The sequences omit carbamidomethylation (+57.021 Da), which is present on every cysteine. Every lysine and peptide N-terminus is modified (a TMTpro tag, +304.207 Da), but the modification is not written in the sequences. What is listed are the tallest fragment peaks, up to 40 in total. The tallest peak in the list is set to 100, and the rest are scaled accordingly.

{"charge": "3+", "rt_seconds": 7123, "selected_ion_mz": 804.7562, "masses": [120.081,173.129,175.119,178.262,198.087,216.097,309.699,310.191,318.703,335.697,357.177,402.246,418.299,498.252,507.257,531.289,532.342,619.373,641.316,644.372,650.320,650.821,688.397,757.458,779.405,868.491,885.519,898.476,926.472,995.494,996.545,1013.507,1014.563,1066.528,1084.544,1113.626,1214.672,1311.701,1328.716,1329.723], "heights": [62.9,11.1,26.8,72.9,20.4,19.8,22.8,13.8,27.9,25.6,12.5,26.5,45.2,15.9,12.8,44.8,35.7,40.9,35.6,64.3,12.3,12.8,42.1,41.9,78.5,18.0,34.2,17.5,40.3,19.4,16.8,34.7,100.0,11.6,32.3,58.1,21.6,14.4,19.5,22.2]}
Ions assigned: {"y1": 175.119, "y3": 402.246, "y4": 531.289, "y5": 644.372, "y6": 757.458, "y7": 885.519, "y8": 1014.563, "y9": 1113.626, "y10": 1214.672, "y11": 1328.716, "b1": 418.299, "b2": 532.342, "b3": 619.373, "b4": 779.405, "b5": 926.472, "b6": 1013.507, "b7": 1084.544, "y7-NH3": 868.491, "y8-H2O": 996.545, "y11-NH3": 1311.701, "b6-H2O": 995.494, "b7-H2O": 1066.528, "a5": 898.476, "internal-NT-H2O": 198.087, "internal-NT": 216.097, "internal-VEQ": 357.177, "immonium F": 120.081, "y11+i": 1329.723}
First choice: INSCFSANTVEQIIENLR, probability 0.99
Modified residues: only the fixed ones; Error: +1.2 ppm; Intensity explained: 76%; Backbone bonds with an ion: 16 of 17; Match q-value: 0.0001; From protein: 3-hydroxyisobutyryl-CoA hydrolase, mitochondrial (Hibch, Q8QZS1); Residues: 267-284; Organism: Mus musculus

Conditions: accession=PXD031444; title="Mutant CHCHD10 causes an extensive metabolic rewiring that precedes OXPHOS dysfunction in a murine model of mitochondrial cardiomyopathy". The sample originates from Mus musculus. Peptides were generated by digestion with trypsin. Acquisition: HCD on Orbitrap Fusion Lumos.